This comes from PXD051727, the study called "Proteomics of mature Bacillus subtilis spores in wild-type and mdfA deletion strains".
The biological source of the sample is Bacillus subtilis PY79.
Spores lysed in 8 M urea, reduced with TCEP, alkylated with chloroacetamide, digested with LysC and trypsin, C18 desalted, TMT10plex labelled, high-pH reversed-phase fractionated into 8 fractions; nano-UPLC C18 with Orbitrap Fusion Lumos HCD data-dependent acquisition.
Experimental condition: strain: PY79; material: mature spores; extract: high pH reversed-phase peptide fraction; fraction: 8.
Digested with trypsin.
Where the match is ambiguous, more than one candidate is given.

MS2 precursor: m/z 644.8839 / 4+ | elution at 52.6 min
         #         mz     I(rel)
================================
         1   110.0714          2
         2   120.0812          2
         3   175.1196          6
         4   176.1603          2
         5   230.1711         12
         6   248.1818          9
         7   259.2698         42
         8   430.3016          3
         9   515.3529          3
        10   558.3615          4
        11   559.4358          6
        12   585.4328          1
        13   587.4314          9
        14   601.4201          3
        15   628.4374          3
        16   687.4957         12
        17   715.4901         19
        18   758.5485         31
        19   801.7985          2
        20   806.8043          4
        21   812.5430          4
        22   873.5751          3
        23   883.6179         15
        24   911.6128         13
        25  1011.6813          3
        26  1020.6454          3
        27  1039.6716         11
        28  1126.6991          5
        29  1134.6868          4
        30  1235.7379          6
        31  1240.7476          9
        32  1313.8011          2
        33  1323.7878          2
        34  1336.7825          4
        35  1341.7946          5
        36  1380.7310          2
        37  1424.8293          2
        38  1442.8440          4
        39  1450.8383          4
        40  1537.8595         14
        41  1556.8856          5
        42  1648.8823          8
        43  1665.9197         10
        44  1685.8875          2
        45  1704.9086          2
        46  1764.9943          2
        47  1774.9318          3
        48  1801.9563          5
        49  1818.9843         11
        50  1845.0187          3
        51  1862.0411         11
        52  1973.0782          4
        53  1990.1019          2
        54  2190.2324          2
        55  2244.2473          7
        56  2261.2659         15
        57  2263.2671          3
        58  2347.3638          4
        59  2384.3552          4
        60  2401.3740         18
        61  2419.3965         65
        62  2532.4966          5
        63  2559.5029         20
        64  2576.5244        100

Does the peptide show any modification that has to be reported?
Yes, the peptide bears a TMT 6/10/11-plex tag on the N-terminus, a TMT 6/10/11-plex tag on K1 and a TMT 6/10/11-plex tag on K15.

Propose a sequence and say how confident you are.
1) (tmt)-K(tmt)QPVQSNTTNFDILK(tmt)R (confidence 99%)

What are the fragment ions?
175.1196 [y1]; 758.5485 [y4]; 873.5751 [y5]; 1020.6454 [y6]; 1134.6868 [y7]; 1235.7379 [y8]; 1336.7825 [y9]; 1450.8383 [y10]; 1537.8595 [y11]; 1665.9197 [y12]; 1764.9943 [y13]; 1862.0411 [y14]; 1990.1019 [y15]; 587.4314 [b1]; 715.4901 [b2]; 812.5430 [b3]; 911.6128 [b4]; 1039.6716 [b5]; 1126.6991 [b6]; 1240.7476 [b7]; 1341.7946 [b8]; 1442.8440 [b9]; 1556.8856 [b10]; 1818.9843 [b12]; 515.3529 [y2-NH3]; 628.4374 [y3-NH3]; 1648.8823 [y12-NH3]; 1845.0187 [y14-NH3]; 1973.0782 [y15-NH3]; 1323.7878 [b8-H2O]; 1424.8293 [b9-H2O]; 1801.9563 [b12-NH3]; 559.4358 [a1]; 687.4957 [a2]; 883.6179 [a4]; 1011.6813 [a5]; 1313.8011 [a8]; 2576.5244 [precursor]; 120.0812 [imm(F)]; 230.1711 [cleaved tag]

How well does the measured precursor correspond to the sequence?
m/z calculated: 644.8836. Resulting error: +0.4 ppm.